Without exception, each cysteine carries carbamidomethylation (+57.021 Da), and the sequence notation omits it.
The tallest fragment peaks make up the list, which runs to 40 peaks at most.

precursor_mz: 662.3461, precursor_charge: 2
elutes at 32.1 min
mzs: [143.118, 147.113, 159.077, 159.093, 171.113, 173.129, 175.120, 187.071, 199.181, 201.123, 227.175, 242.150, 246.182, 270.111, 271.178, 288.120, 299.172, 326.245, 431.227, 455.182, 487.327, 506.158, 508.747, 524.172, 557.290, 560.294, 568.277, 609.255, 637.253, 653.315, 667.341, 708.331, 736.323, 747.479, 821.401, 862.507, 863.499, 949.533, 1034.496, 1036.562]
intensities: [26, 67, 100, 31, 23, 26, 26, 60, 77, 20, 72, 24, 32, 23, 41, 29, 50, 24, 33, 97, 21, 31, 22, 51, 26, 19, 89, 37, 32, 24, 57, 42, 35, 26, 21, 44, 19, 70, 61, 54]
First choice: DATSSN[Deamidated]FIQIVK
Reliability: almost certain, 99%
Molecular formula: C58H94N14O21
Theoretical neutral mass: 1322.6718 Da
Mass error: +4.4 ppm
Explained intensity: 32%
Bond coverage: 8 of 11
Measured neutral mass: 1322.678 Da
Order not fixed by the main ion series: D1-A2, F7-I8, Q9-I10
Peak annotations:
| m/z | ion |
|---|---|
| 147.113 | y1 |
| 159.077 | a2 |
| 187.071 | b2 |
| 246.182 | y2 |
| 270.111 | b3-H2O |
| 288.120 | b3 |
| 487.327 | y4 |
| 747.479 | y6 |
| 862.507 | y7 |
| 949.533 | y8 |
| 1036.562 | y9 |

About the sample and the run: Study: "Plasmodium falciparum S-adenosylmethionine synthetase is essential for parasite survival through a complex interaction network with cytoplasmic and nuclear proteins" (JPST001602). Sample conditions: organism: Plasmodium falciparum; strain: NF54; extract: streptavidin pull-down of biotinylated proteins; method: nanoLC-MS/MS Orbitrap Exploris 480 DDA positive mode. The digesting enzyme was trypsin. Fragmentation by HCD.